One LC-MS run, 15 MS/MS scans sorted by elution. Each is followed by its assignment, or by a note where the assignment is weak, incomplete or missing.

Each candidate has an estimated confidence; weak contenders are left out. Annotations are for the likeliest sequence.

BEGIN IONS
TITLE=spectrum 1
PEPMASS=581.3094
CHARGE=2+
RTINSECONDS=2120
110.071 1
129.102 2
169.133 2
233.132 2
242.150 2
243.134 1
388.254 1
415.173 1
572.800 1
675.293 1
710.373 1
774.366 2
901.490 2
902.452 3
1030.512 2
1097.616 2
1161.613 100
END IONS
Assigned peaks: {"y3 +KQL": 388.254, "y7": 901.490, "b5": 675.293, "b6 +V": 774.366, "b7 +K": 902.452, "b8 +Q": 1030.512, "y2-H2O": 242.150, "y2-NH3": 243.134, "a2": 233.132, "parent-NH3^2+": 572.800, "parent": 1161.613, "immonium H": 110.071}
Top hit: M(ox)LYNHVKQL, 90%
Formula: C52H84N14O14S; Calculated mass: 1160.6012 Da; Intensity explained: 93%; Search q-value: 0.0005

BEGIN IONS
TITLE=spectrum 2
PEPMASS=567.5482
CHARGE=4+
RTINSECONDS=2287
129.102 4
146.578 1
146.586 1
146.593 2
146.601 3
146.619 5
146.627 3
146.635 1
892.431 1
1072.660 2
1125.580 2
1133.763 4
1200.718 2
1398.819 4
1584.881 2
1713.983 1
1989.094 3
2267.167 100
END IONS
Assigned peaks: {"y9": 1072.660, "y10 +Q": 1200.718, "y12 +PT": 1398.819, "y14 +GE": 1584.881, "y17 +FEK": 1989.094, "parent": 2267.167}
Top hit: M(ox)MFEKGEPTQTKILRAQSR, 50%; or MM(ox)FEKGEPTQTKILRAQSR, 40%

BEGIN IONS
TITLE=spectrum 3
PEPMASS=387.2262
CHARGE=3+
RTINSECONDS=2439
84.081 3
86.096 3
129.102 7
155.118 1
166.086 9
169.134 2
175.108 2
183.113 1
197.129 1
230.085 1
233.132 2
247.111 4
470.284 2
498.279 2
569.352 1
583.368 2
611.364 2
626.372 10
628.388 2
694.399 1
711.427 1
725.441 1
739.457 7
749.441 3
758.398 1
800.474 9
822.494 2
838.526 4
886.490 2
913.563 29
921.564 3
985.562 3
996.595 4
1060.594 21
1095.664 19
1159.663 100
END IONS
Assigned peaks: {"y2 +VG": 175.108, "y8": 800.474, "y9 +L": 913.563, "y10 +M(ox)": 1060.594, "b2 +VM(ox)": 247.111, "b9": 985.562, "y10-CH4SO": 996.595, "b2-CH4SO": 183.113, "b9-CH4SO": 921.564, "parent": 1159.663, "immonium K-NH3": 84.081, "immonium L/I": 86.096}
Top hit: VM(ox)LGGRNIKVG, 90%
Formula: C49H90N16O14S; Calculated mass: 1158.6543 Da; Intensity explained: 68%; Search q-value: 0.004

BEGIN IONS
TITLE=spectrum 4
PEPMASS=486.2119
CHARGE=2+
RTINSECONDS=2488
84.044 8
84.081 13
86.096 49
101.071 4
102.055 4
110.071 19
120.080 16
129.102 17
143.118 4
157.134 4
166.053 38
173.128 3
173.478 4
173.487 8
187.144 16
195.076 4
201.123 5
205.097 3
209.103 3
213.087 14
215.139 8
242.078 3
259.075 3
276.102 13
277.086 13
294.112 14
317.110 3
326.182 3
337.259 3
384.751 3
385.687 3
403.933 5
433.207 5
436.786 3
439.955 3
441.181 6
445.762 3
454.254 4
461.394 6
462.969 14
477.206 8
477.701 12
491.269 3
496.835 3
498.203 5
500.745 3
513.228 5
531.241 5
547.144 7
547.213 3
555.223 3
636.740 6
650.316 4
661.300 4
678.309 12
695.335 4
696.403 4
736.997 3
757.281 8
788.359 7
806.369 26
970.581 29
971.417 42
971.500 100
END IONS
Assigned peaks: {"y1 +M(ox)": 166.053, "y2 +Q": 294.112, "y3 +F": 441.181, "y4 +G": 498.203, "y5 +G": 555.223, "y7 +DS": 757.281, "b2 +LT": 215.139, "b6": 531.241, "b7 +F": 678.309, "b8 +Q": 806.369, "y1-CH4SO": 102.055, "y2-H2O": 276.102, "y2-NH3": 277.086, "b6-H2O": 513.228, "b8-H2O": 788.359, "a2": 187.144, "a7": 650.316, "parent-H2O^2+": 477.206, "parent-NH3^2+": 477.701, "parent": 971.417, "DSGG internal": 317.110, "immonium Q-NH3": 84.044, "immonium L/I": 86.096, "immonium Q": 101.071, "immonium F": 120.080}
Top hit: LTDSGGFQM(ox), 99%
Formula: C40H62N10O16S; Calculated mass: 970.4066 Da; Intensity explained: 50%; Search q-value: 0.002

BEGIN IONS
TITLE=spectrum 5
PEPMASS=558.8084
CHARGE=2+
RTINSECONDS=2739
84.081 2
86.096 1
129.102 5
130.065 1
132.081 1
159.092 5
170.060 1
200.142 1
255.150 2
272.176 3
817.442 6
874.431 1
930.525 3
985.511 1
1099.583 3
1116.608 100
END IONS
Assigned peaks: {"y7": 817.442, "y8 +L": 930.525, "b8": 985.511, "a2": 272.176, "parent": 1116.608, "immonium K-NH3": 84.081, "immonium L/I": 86.096, "immonium W": 159.092}
Top hit: WLDDAKQKL, 55%; or WLQVENSKL, 35%

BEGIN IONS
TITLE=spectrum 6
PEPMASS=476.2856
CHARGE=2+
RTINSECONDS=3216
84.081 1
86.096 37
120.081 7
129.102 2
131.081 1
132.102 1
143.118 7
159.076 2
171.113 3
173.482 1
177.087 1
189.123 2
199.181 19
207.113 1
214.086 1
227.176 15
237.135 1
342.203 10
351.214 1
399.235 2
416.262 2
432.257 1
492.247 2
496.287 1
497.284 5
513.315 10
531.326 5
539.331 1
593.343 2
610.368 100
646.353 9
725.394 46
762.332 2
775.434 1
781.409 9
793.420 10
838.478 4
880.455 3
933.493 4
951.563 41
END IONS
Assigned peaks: {"y1 +L": 132.102, "y2 +G": 189.123, "y4 +RA": 416.262, "y5 +P": 513.315, "y6 +P": 610.368, "y7 +D": 725.394, "y8 +L": 838.478, "b2 +IL": 227.176, "b3 +D": 342.203, "y2-H2O": 171.113, "y4-NH3": 399.235, "y5-NH3": 496.287, "y6-NH3": 593.343, "a2": 199.181, "parent": 951.563, "PPR internal": 351.214, "immonium L/I": 86.096}
Top hit: ILDPPRAGL, 99%
Formula: C43H74N12O12; Calculated mass: 950.5549 Da; Intensity explained: 79%; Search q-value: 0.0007
Probably mixed in: ASFDGRISV/2 at m/z 476.25, with b2 159.076, y5 531.326, y6 646.353, y7 793.420, y8 880.455

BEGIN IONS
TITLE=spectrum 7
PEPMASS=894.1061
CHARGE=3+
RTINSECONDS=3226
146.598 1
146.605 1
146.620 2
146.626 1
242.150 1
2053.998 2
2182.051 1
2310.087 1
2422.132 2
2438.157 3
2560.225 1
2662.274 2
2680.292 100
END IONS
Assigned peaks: {"y19": 2053.998, "y20 +Q": 2182.051, "b2 +LQ": 242.150, "y22-NH3": 2422.132, "parent": 2680.292}
Top hit: LQQEQLQTVVGTYHGSPDQSHQVT, 60%

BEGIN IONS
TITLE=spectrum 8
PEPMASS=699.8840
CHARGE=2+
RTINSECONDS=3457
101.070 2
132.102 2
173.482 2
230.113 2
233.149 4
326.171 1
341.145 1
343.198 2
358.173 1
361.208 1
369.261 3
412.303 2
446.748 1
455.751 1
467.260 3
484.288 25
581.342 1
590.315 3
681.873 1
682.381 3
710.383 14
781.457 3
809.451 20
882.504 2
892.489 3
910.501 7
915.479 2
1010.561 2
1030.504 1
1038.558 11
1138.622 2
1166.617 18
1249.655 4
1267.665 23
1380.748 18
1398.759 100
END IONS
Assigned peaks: {"y1 +I": 132.102, "y2 +T": 233.149, "y3 +Q": 361.208, "y5 +TQ": 590.315, "y8 +PEV": 915.479, "y9 +D": 1030.504, "b3 +RVL": 369.261, "b4 +D": 484.288, "b5 +P": 581.342, "b6 +E": 710.383, "b7 +V": 809.451, "b8 +T": 910.501, "b8^2+": 455.751, "b9 +Q": 1038.558, "b10 +Q": 1166.617, "b11 +T": 1267.665, "y3-H2O": 343.198, "b4-NH3": 467.260, "b8-H2O": 892.489, "b8-H2O^2+": 446.748, "b11-H2O": 1249.655, "a7": 781.457, "a8": 882.504, "a9": 1010.561, "a10": 1138.622, "parent": 1398.759, "TQ internal": 230.113, "LDP internal": 326.171, "TQQ internal": 358.173, "immonium Q": 101.070}
Top hit: RVLDPEVTQQTI, 99%
Formula: C60H103N17O21; Calculated mass: 1397.7514 Da; Intensity explained: 91%; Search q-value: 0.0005

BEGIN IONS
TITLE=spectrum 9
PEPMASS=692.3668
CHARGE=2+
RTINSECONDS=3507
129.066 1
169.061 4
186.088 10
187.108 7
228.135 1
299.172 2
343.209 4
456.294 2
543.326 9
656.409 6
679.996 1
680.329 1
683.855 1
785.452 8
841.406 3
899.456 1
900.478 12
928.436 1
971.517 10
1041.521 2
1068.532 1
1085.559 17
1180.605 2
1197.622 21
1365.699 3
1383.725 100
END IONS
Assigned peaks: {"y2 +PA": 187.108, "y3 +R": 343.209, "y4 +L": 456.294, "y5 +S": 543.326, "y6 +I": 656.409, "y7 +E": 785.452, "y8 +D": 900.478, "y9 +A": 971.517, "y10 +N": 1085.559, "b2 +GQ": 186.088, "b3 +L": 299.172, "b8": 841.406, "b9 +S": 928.436, "b10 +L": 1041.521, "b11 +R": 1197.622, "y10-NH3": 1068.532, "b2-NH3": 169.061, "b11-NH3": 1180.605, "parent-NH3^2+": 683.855, "parent": 1383.725, "LN internal": 228.135}
Top hit: GQLNADEISLRPA, 99%
Formula: C58H98N18O21; Calculated mass: 1382.7154 Da; Intensity explained: 96%; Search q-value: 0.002

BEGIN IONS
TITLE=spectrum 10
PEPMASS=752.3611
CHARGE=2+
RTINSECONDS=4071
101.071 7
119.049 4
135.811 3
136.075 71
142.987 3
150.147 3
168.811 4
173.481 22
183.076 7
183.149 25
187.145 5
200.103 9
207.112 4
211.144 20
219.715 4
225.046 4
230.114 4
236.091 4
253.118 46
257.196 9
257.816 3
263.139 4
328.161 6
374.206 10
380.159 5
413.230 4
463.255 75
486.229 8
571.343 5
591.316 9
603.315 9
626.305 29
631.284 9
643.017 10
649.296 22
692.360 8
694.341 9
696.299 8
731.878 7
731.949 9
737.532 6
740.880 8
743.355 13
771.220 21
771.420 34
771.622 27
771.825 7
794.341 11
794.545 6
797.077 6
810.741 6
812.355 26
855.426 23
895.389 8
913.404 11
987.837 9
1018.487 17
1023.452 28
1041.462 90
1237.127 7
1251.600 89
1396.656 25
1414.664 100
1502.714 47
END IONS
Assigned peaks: {"y2 +YA": 253.118, "y4 +PL": 463.255, "y5 +Q": 591.316, "y6 +T": 692.360, "y7 +Y": 855.426, "y8 +Y": 1018.487, "b2 +AQ": 200.103, "b3 +Q": 328.161, "b5 +GT": 486.229, "b6 +Y": 649.296, "b7 +Y": 812.355, "b8 +T": 913.404, "b9 +Q": 1041.462, "b11 +PL": 1251.600, "b12 +Y": 1414.664, "b2-NH3": 183.076, "b6-H2O": 631.284, "b7-H2O": 794.341, "b8-H2O": 895.389, "b9-H2O": 1023.452, "b12-H2O": 1396.656, "parent-H2O^2+": 743.355, "PL-CO internal": 183.149, "PL internal": 211.144, "TQ internal": 230.114, "PLY internal": 374.206, "immonium Q": 101.071, "immonium Y": 136.075}
Top hit: AQQGTYYTQPLYA, 99%
Formula: C69H98N16O22; Calculated mass: 1502.7042 Da; Intensity explained: 69%; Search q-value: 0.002

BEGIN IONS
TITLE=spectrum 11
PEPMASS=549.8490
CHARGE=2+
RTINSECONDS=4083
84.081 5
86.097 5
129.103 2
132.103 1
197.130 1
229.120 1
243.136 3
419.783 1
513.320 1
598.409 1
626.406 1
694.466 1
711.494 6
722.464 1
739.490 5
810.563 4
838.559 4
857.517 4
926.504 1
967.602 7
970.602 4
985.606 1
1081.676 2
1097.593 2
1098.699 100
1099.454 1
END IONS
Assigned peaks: {"y1 +L": 132.103, "y7": 857.517, "y8 +I": 970.602, "b4": 513.320, "b5 +L": 626.406, "b6 +I": 739.490, "b7 +V": 838.559, "b7^2+": 419.783, "b8 +E": 967.602, "y2-H2O": 243.136, "b6-NH3": 722.464, "a5": 598.409, "a6": 711.494, "a7": 810.563, "parent": 1098.699, "immonium K-NH3": 84.081, "immonium L/I": 86.097}
Top hit: KIDRLIVEL, 95%
Formula: C50H91N13O14; Calculated mass: 1097.6808 Da; Intensity explained: 93%; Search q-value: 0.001

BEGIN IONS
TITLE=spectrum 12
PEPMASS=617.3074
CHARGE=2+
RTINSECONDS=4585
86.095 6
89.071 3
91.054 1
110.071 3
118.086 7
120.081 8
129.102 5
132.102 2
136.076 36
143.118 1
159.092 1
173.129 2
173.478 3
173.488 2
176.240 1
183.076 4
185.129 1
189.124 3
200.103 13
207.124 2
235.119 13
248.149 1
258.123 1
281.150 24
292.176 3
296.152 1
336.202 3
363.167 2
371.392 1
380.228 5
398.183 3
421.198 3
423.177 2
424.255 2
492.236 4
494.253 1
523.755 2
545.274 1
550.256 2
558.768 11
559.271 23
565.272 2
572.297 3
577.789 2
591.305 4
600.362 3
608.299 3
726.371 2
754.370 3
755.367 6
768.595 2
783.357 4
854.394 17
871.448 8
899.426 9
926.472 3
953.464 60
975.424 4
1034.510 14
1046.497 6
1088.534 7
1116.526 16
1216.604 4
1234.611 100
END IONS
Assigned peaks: {"y1 +V": 118.086, "y2 +Y": 281.150, "y7": 871.448, "y8 +Y": 1034.510, "b2 +AQ": 200.103, "b3 +Y": 363.167, "b6 +PHW": 783.357, "b7 +A": 854.394, "b8 +V": 953.464, "b9 +Y": 1116.526, "b9^2+": 558.768, "b2-NH3": 183.076, "b9-NH3^2+": 550.256, "a6": 755.367, "a9": 1088.534, "parent-H2O^2+": 608.299, "PH-CO internal": 207.124, "PH internal": 235.119, "WA internal": 258.123, "YPH internal": 398.183, "PHW internal": 421.198, "PHWA internal": 492.236, "HWAV internal": 494.253, "PHWAV internal": 591.305, "PHWAVY internal": 754.370, "immonium H": 110.071, "immonium Y": 136.076, "immonium W": 159.092}
Top hit: AQYPHWAVYV, 99%
Formula: C61H80N14O14; Calculated mass: 1232.5978 Da; Intensity explained: 55%; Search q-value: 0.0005

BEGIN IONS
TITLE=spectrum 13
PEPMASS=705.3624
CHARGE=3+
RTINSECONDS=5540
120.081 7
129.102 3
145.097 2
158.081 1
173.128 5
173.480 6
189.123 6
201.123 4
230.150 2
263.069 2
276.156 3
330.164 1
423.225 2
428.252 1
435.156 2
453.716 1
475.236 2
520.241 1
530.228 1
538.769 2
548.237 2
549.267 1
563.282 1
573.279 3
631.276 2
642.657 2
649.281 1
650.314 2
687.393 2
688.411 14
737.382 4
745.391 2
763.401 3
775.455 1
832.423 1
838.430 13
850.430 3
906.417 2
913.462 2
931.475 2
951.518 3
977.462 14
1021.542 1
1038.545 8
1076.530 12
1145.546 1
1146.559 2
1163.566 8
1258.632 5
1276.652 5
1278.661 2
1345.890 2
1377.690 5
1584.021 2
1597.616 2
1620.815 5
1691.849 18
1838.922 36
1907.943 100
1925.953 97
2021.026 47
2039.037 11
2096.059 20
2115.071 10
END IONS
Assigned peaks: {"y2 +LG": 189.123, "y3 +S": 276.156, "y4 +F": 423.225, "y7 +KDA": 737.382, "y8 +T": 838.430, "y9 +L": 951.518, "y10 +S": 1038.545, "b4": 435.156, "b5 +L": 548.237, "b6 +T": 649.281, "b8 +KE": 906.417, "b8^2+": 453.716, "b9 +A": 977.462, "b10 +V": 1076.530, "b10^2+": 538.769, "b11 +S": 1163.566, "b12 +L": 1276.652, "b13 +T": 1377.690, "b15 +KD": 1620.815, "b16 +A": 1691.849, "b17 +F": 1838.922, "b18 +S": 1925.953, "b19 +L": 2039.037, "b5-H2O": 530.228, "b6-H2O": 631.276, "b9-CH4SO": 913.462, "b11-H2O": 1145.546, "b11-H2O^2+": 573.279, "b12-H2O": 1258.632, "b18-H2O": 1907.943, "b19-H2O": 2021.026, "a2": 145.097, "a5": 520.241, "SL-CO internal": 173.128, "SL internal": 201.123, "TK internal": 230.150, "M(ox)D internal": 263.069, "DLT internal": 330.164, "KEAV internal": 428.252, "immonium F": 120.081, "b11-H2O iso1": 1146.559}
Top hit: ATM(ox)DLTKEAVSLTKDAFSLG, 99%
Formula: C91H152N22O33S; Calculated mass: 2113.0613 Da; Intensity explained: 84%; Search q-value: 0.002

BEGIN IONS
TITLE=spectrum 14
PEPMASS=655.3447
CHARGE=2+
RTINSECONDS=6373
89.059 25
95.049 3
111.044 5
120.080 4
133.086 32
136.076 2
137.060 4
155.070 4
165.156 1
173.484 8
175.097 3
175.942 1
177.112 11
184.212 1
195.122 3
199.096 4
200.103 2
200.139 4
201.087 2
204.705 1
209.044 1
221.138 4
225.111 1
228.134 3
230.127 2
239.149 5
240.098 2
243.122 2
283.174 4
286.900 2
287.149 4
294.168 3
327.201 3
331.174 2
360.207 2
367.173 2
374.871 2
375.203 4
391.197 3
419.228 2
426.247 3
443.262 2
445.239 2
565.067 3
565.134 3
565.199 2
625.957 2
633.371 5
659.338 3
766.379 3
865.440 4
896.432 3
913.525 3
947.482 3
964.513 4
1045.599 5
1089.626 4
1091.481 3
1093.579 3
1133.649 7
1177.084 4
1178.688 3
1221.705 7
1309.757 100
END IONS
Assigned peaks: {"y4": 445.239, "y6 +DV": 659.338, "b2 +NL": 228.134, "b3 +Y": 391.197, "b6 +FLD": 766.379, "b7 +V": 865.440, "b8 +V": 964.513, "y2-H2O": 200.103, "y2-NH3": 201.087, "b8-NH3": 947.482, "a2": 200.139, "immonium F": 120.080, "immonium Y": 136.076}
Top hit: NLYFLDVVQQA, 90%
Formula: C61H92N14O18; Calculated mass: 1308.6714 Da; Intensity explained: 11%; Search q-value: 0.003

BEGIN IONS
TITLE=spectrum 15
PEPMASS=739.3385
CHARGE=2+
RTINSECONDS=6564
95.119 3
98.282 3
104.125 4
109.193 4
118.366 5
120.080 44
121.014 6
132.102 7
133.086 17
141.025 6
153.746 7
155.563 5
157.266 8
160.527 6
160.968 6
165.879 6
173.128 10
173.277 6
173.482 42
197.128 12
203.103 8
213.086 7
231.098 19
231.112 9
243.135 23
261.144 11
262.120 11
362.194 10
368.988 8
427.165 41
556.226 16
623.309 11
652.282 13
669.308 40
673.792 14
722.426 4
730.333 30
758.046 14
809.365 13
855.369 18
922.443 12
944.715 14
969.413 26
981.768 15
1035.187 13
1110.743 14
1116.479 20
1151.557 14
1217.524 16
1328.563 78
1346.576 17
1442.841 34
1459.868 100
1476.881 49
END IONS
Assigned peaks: {"y1 +L": 132.102, "y2 +E": 261.144, "y3 +T": 362.194, "y6 +GGF": 623.309, "y8 +AD": 809.365, "y9 +I": 922.443, "b4": 556.226, "b5 +I": 669.308, "b7 +AD": 855.369, "b9 +GG": 969.413, "b10 +F": 1116.479, "b11 +T": 1217.524, "b12 +E": 1346.576, "y2-H2O": 243.135, "b2-CH4SO": 231.112, "b5-NH3": 652.282, "b12-H2O": 1328.563, "parent-H2O^2+": 730.333, "TE-CO internal": 203.103, "TE-H2O internal": 213.086, "TE internal": 231.098, "FN internal": 262.120, "immonium F": 120.080}
Top hit: FM(ox)FNIADGGFTEL, 99%
Formula: C68H96N14O21S; Calculated mass: 1476.6595 Da; Intensity explained: 49%; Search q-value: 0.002

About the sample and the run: The specimen is from Homo sapiens. The samples were not digested with a protease. The mass spectrometer was Orbitrap Fusion.